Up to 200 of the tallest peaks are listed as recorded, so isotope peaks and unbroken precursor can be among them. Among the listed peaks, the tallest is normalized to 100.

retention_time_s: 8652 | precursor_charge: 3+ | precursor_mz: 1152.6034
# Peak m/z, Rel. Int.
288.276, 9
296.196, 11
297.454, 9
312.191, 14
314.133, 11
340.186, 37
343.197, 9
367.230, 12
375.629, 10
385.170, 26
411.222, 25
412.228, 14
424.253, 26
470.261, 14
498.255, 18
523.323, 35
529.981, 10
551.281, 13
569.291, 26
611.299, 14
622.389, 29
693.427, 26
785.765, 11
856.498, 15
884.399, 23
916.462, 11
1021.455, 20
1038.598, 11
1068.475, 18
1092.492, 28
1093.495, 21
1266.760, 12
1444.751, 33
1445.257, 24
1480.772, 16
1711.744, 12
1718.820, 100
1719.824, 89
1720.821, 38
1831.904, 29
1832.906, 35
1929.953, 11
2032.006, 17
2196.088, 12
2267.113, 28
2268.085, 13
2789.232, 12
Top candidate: ASPEIAPVVQVVAYTVLPSETVIAHSADFSTEK, 0.90
Mods: none | Theoretical neutral mass: 3454.7872 Da | Backbone bonds with an ion: 10 of 32 | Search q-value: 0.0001 | Neutral mass: 3454.788 Da | Order taken from the database: A1-E4, P7-Y14, T15-V16, P18-I23, S26-D28, F29-K33
Explained peaks:
296.196 → int PVV
314.133 → int SPE
340.186 → int PEI
367.230 → int APVV
385.170 → b4+
411.222 → int PEIA
412.228 → int PEIA iso1
424.253 → int PVVQ
470.261 → a5+
498.255 → b5+
523.323 → int PVVQV
551.281 → b6-H2O+
569.291 → b6+
611.299 → y5+
622.389 → int PVVQVV
884.399 → y8+
916.462 → y17++
1021.455 → y9+
1092.492 → y10+
1093.495 → y10+ iso1
1718.820 → y16+
1719.824 → y16+ iso1
1720.821 → y16+ iso2
1831.904 → y17+
1832.906 → y17+ iso1
2032.006 → y19+

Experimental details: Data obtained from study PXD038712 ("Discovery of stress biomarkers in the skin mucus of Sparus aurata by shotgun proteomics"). Source species: Sparus aurata. Conditions of this sample: material: skin mucus; treatment: hypoxia. Proteins were proteolysed with trypsin. Measured on Q Exactive.